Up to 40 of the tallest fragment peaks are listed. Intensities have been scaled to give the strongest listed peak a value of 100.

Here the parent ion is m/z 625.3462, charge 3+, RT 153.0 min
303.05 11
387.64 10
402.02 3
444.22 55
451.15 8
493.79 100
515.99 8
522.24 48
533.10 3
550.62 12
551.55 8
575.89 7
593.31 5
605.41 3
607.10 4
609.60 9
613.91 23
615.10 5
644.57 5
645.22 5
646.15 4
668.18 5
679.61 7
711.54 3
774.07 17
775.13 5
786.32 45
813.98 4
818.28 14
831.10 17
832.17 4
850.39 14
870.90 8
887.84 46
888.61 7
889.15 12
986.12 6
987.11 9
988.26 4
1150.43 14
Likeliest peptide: [TMTpro]-DILQLVGGEENVQR
Assignment confidence: high
Theoretical neutral mass: 1873.0230 Da
Precursor mass error: -3.3 ppm
Bonds covered: 9 of 13
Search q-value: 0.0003
Observed mass: 1873.017 Da
Order taken from the database: D1-I2, L3-L5, V6-G7
Annotated peaks:
m/z 303.05: y(2)
m/z 387.64: y(6)²⁺ or b(4)²⁺
m/z 402.02: y(3)
m/z 444.22: y(8)²⁺ or b(5)²⁺
m/z 493.79: y(9)²⁺ or b(6)²⁺
m/z 515.99: y(4)
m/z 522.24: b(7)²⁺
m/z 533.10: b(2)
m/z 550.62: y(10)²⁺ or b(8)²⁺
m/z 645.22: y(5)
m/z 679.61: b(10)²⁺
m/z 774.07: y(6)
m/z 775.13: y(6) iso1
m/z 786.32: b(12)²⁺
m/z 831.10: y(7)
m/z 832.17: y(7) iso1
m/z 850.39: b(13)²⁺
m/z 987.11: y(9)
m/z 988.26: y(9) iso1

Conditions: The specimen is from Bacillus phage SPO1. The proteins underwent trypsin digestion. For these measurements the instrument was Orbitrap Eclipse and fragmentation was done by CID. Fragments were measured at unit resolution, so match them within 0.5 m/z.